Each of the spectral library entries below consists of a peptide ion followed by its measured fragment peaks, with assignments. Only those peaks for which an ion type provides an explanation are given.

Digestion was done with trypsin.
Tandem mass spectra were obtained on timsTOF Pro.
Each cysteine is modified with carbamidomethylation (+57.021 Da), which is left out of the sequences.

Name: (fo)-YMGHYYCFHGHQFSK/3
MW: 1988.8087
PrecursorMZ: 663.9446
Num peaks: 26
381.2148 5 y3
489.1914 9 a4
509.2722 4 y4
517.1855 12 b4
556.5754 3 y13+++
646.3307 5 y5
680.2487 9 b5
703.3513 16 y6
741.2784 5 b11++
840.4095 5 y7
922.3566 3 b14++
987.4692 4 y8
1147.5046 5 y9
1310.5699 8 y10
1344.4866 4 b10
1473.6361 19 y11
1581.6034 5 a12
1609.6042 16 b12
1610.6927 22 y12
1649.7052 4 y13-H2O
1667.7169 16 y13
1728.6699 9 a13
1756.6719 9 b13
1798.7494 6 y14
1825.6886 9 b14-H2O
1989.8108 100 precursor
Confidence: highly likely, 85%